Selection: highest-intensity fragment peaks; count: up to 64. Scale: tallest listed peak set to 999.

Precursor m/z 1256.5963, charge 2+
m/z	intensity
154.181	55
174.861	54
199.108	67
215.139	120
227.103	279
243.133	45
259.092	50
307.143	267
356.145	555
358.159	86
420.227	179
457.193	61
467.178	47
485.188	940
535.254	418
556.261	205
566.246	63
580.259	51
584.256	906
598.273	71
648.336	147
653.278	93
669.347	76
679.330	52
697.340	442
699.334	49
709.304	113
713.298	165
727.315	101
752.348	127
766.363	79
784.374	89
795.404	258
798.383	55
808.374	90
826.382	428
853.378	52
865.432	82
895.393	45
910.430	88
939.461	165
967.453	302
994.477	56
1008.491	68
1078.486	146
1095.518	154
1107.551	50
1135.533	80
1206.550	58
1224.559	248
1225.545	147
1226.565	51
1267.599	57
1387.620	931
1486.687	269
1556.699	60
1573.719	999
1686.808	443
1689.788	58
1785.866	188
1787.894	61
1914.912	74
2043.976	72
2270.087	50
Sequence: EIPEEEVISVYEQGDFIDLC(cam)K
Certainty: confident, 99%
Other possibilities: none
Modifications: carbamidomethylation on C20
Calculated mass: 2511.1727 Da
Intensity explained: 85%
Order not fixed by the main ion series: E1-I2, P3-E4, C20-K21
Peak identities:
PE-CO internal 199.11
a2 215.14
PE internal 227.10
b2 243.13
EE internal 259.09
y2 307.14
PEE internal 356.15
EEV internal 358.16
y3 420.23
PEEE internal 485.19
y4 535.25
b5-H2O 580.26
PEEEV internal 584.26
b5 598.27
y5 648.34
PEEEVI internal 697.34
b6-H2O 709.30
b6 727.32
y6 795.40
a7 798.38
b7-H2O 808.37
b7 826.38
y7 910.43
b8 939.46
y8 967.45
b9-H2O 1008.49
y9-NH3 1078.49
y9 1095.52
b10-H2O 1107.55
y19++ 1135.53
y10-H2O 1206.55
y10 1224.56
y11 1387.62
y12 1486.69
y13-NH3 1556.70
y13 1573.72
y14 1686.81
y15 1785.87
y16 1914.91
y17 2043.98
y19 2270.09

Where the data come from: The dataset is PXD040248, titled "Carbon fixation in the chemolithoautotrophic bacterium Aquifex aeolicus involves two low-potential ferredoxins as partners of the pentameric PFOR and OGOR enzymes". This sample is of Aquifex aeolicus origin. Sample details: strain: VF5; material: cells; medium: SME mineral medium with H2/CO2 and thiosulfate; time: late exponential phase; extract: soluble fraction. Proteolysis was carried out with trypsin. Instrument: Q Exactive; fragmentation: HCD.